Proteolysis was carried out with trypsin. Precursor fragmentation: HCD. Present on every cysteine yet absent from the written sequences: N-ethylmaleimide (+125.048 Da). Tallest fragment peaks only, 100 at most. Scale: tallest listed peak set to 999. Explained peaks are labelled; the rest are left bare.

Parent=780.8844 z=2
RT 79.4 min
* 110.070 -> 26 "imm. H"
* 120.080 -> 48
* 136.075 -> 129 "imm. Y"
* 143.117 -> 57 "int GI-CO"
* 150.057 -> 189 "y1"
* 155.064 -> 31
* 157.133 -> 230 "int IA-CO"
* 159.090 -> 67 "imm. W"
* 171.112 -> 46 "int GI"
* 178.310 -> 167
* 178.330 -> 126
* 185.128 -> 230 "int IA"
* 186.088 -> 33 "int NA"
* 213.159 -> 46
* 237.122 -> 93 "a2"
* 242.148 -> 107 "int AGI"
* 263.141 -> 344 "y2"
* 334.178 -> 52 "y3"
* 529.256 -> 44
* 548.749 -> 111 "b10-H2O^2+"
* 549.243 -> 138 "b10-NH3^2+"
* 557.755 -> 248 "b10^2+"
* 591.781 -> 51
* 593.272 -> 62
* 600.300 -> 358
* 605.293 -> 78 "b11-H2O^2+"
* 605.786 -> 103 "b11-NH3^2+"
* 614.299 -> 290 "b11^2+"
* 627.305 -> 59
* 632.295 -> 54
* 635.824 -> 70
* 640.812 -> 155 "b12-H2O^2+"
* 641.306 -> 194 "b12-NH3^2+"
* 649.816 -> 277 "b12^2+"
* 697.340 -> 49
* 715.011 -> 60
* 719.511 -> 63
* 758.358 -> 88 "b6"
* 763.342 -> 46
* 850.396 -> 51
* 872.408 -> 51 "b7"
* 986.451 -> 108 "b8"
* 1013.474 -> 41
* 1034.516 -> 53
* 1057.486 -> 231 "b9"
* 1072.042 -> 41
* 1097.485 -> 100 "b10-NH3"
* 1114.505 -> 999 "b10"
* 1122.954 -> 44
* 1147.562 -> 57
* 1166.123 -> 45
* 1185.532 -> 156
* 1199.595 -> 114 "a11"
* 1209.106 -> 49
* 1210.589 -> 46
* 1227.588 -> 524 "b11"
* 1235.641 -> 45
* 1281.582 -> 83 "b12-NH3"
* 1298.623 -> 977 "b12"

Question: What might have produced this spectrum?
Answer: TYGWHLNNAGIALM, 99%

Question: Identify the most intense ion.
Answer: m/z 1114.505 is labelled b10, which refers to the first 10 residues (TYGWHLNNAG), charge 1+.

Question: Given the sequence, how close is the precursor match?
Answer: theoretical_mz=780.8850; error=-0.8 ppm.